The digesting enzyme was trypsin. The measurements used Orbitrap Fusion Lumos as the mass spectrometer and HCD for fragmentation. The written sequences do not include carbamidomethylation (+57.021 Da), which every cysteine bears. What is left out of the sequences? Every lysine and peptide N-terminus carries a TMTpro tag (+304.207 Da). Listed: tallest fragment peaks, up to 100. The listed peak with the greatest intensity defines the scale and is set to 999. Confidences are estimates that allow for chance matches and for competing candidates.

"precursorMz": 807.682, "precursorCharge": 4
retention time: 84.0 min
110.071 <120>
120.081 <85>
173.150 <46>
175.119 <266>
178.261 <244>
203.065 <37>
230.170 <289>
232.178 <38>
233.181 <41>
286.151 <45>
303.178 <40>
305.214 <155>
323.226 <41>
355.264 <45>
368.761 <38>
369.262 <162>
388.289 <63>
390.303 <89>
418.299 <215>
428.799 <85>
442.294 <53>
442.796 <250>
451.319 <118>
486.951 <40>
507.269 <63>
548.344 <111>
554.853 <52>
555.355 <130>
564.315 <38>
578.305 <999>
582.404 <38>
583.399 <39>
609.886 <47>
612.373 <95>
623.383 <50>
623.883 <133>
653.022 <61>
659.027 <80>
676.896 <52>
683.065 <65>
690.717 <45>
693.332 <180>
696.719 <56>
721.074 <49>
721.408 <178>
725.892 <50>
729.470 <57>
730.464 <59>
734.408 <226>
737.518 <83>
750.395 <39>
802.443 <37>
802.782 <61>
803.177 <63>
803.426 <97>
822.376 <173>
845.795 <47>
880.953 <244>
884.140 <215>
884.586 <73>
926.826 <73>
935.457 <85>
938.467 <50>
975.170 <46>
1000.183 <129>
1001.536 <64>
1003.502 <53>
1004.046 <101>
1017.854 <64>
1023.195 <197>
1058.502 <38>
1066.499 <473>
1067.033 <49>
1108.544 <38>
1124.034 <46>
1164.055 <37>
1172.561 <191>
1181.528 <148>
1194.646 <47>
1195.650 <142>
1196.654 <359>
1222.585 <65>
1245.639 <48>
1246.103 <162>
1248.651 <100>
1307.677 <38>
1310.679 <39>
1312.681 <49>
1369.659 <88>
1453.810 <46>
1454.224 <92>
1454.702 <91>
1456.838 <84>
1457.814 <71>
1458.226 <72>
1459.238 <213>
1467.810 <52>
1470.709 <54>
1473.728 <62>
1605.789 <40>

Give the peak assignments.
175.12 y1+
303.18 y2+
507.27 y4+
578.31 y5+
693.33 y6+
822.38 y7+
935.46 y8+
1066.50 y9+
1181.53 y10+
880.95 y12++
938.47 y13++
1124.03 y16++
1172.56 y17++
1246.10 y18++
737.52 b1+
369.26 b1++
884.59 b2+
442.80 b2++
548.34 b4++
612.37 b5++
676.90 b6++
1467.81 b7+
734.41 b7++
683.07 b9+++
721.41 b10+++
802.78 b12+++
845.80 b13+++
884.14 b14+++
926.83 b16+++
286.15 y2-NH3+
1058.50 y15-NH3++
1164.06 y17-NH3++
725.89 b7-NH3++
803.18 p-H2O++++
803.43 p-NH3++++
120.08 F immonium
305.21 whole tag

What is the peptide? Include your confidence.
KFPNQEDFKDMIEDAGFQR
Match confidence: confident, 99%

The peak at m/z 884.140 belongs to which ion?
m/z 884.140 corresponds to b14+++, i.e. the first 14 residues (KFPNQEDFKDMIED), charge 3+.

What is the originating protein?
2-methoxy-6-polyprenyl-1,4-benzoquinol methylase, mitochondrial (Coq5, Q9CXI0), residues 290 to 308.

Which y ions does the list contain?
y1, y2, y4, y5, y6, y7, y8, y9, y10, y12, y13, y16, y17 and y18.

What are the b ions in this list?
b1, b2, b4, b5, b6, b7, b9, b10, b12, b13, b14 and b16.